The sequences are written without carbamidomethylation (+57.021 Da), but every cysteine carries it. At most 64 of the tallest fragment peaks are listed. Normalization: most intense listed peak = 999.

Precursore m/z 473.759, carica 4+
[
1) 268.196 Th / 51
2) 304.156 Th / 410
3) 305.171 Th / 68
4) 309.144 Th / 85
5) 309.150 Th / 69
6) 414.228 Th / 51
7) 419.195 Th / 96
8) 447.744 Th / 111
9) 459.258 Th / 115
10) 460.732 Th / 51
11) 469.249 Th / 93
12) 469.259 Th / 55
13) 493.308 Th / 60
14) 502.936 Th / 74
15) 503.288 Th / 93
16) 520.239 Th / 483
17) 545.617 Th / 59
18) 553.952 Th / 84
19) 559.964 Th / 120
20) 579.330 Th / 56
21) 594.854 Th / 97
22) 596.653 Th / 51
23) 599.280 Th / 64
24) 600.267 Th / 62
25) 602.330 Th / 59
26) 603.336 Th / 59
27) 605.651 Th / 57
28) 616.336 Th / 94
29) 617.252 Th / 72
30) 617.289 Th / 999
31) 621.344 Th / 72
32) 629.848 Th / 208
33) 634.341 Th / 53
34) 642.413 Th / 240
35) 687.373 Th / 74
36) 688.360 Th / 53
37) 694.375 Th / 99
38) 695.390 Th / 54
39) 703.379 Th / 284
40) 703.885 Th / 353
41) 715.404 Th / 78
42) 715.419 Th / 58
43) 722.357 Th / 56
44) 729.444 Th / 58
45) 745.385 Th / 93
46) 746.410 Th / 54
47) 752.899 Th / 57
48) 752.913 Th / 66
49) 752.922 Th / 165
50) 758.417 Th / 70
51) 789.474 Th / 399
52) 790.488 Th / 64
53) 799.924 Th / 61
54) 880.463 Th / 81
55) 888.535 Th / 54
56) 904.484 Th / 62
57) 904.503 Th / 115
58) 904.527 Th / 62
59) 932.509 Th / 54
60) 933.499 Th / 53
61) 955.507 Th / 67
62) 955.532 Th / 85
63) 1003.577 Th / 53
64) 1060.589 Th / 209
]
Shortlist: {"SKGDVFFRPIKPTDER": "99%"}
Modifications: none
Elemental formula: C85H134N24O25
Cleavages seen: 10 of 15
Observed mass: 1891.007 Da
Order not fixed by the main ion series: K2-D4, F7-R8, P9-I10, E15-R16
Peak assignments: 304.156 y2, 309.150 y5²⁺, 419.195 y3, 460.732 b8-NH3²⁺, 469.249 b8²⁺, 469.259 y11³⁺, 520.239 y4, 599.280 y5-H2O, 600.267 y5-NH3, 602.330 y15³⁺, 617.289 y5, 621.344 y10-NH3²⁺, 629.848 y10²⁺, 694.375 y11-H2O²⁺, 703.379 y11²⁺, 703.885 y11²⁺ 13C, 745.385 y6, 752.913 y12²⁺, 955.532 y8

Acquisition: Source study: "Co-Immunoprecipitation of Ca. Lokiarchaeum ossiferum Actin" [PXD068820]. The sample under study is from Candidatus Lokiarchaeum ossiferum. The study asks which proteins interact with the archaeal actin homologue (Lokiactin) in the Asgard archaeon Candidatus Lokiarchaeum ossiferum, as part of work on actin-dependent protrusion dynamics and crawling motility. Formaldehyde-crosslinked enrichment cultures were lysed, and Lokiactin complexes were immunoprecipitated with an anti-Lokiactin antibody, with IgG beads as the negative control, in replicate pull-downs. Sample conditions: material: formaldehyde-crosslinked cell lysate; treatment: anti-Lokiactin antibody pull-down; extract: immunoprecipitation, on-bead digest. enzyme=trypsin. For these measurements the instrument was timsTOF HT.